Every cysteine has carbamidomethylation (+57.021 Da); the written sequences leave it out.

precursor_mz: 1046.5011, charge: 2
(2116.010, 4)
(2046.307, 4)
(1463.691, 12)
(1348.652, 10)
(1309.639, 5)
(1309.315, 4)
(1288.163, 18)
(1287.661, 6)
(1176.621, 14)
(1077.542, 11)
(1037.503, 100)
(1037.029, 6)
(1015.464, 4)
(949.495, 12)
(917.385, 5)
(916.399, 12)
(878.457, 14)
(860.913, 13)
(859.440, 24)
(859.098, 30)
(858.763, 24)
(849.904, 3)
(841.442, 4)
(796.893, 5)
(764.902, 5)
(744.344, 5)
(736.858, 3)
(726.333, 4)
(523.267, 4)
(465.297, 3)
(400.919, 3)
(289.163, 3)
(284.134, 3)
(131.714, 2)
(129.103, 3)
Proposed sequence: ELEEKDGDVQAGANLSFNR, near certain
Formula: C87H138N26O34
Theoretical neutral mass: 2090.9869 Da
Organism: Homo sapiens
Observed mass: 2090.988 Da
Residues the ladder does not order: E1-E3, E4-K5, G7-D8, G12-L15, S16-F17, N18-R19
Matched peaks:
289.163,y2
523.267,y4
726.333,b6-H2O
744.344,b6
860.913,y16++
878.457,y8
916.399,b8
949.495,y9
1015.464,b9
1037.503,parent-H2O++
1077.542,y10
1176.621,y11
1348.652,y13
1463.691,y14

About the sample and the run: Source organism: Homo sapiens. Digested with trypsin. The technique used to fragment the peptides was HCD.